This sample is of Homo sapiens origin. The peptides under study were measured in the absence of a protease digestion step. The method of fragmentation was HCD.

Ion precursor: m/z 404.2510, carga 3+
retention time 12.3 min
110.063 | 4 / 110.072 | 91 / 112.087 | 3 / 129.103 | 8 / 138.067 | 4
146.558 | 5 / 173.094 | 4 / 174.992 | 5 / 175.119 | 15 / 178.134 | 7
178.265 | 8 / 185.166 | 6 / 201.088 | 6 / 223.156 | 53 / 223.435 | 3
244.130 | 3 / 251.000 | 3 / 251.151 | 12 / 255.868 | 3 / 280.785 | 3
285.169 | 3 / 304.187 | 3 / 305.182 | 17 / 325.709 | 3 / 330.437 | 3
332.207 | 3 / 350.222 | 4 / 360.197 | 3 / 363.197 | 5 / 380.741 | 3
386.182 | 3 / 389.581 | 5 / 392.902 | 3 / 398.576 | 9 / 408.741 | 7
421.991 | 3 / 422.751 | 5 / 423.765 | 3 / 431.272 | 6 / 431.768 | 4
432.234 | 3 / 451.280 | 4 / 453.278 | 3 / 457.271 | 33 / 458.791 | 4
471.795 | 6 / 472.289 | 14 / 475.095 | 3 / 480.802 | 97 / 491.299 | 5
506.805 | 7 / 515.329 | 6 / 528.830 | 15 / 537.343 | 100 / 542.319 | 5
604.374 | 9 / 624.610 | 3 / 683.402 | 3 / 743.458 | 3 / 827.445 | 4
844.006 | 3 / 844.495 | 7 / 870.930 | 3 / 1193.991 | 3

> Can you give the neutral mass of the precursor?
1209.731 Da, obtained as 3 × (m/z − 1.00728).

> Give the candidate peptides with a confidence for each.
HIVTRIKSTR
Match confidence: secure, 99%

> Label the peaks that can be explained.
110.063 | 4 [?] / 110.072 | 91 [imm(H)] / 112.087 | 3 [imm(R-NH3)] / 129.103 | 8 [?] / 138.067 | 4 [?]
146.558 | 5 [?] / 173.094 | 4 [?] / 174.992 | 5 [?] / 175.119 | 15 [y1] / 178.134 | 7 [?]
178.265 | 8 [?] / 185.166 | 6 [?] / 201.088 | 6 [?] / 223.156 | 53 [a2] / 223.435 | 3 [?]
244.130 | 3 [?] / 251.000 | 3 [?] / 251.151 | 12 [b2] / 255.868 | 3 [?] / 280.785 | 3 [?]
285.169 | 3 [?] / 304.187 | 3 [b5++] / 305.182 | 17 [?] / 325.709 | 3 [?] / 330.437 | 3 [?]
332.207 | 3 [b3-H2O] / 350.222 | 4 [b3] / 360.197 | 3 [?] / 363.197 | 5 [y3] / 380.741 | 3 [y6++]
386.182 | 3 [?] / 389.581 | 5 [?] / 392.902 | 3 [?] / 398.576 | 9 [precursor-NH3+++] / 408.741 | 7 [?]
421.991 | 3 [?] / 422.751 | 5 [y7-NH3++] / 423.765 | 3 [?] / 431.272 | 6 [y7++] / 431.768 | 4 [?]
432.234 | 3 [?] / 451.280 | 4 [?] / 453.278 | 3 [?] / 457.271 | 33 [?] / 458.791 | 4 [?]
471.795 | 6 [y8-H2O++] / 472.289 | 14 [y8-NH3++] / 475.095 | 3 [?] / 480.802 | 97 [y8++] / 491.299 | 5 [y4]
506.805 | 7 [?] / 515.329 | 6 [?] / 528.830 | 15 [y9-NH3++] / 537.343 | 100 [y9++] / 542.319 | 5 [?]
604.374 | 9 [y5] / 624.610 | 3 [?] / 683.402 | 3 [?] / 743.458 | 3 [y6-NH3] / 827.445 | 4 [?]
844.006 | 3 [?] / 844.495 | 7 [y7-NH3] / 870.930 | 3 [?] / 1193.991 | 3 [?]

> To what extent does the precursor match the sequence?
Error +0.5 ppm vs. calculated m/z 404.2508.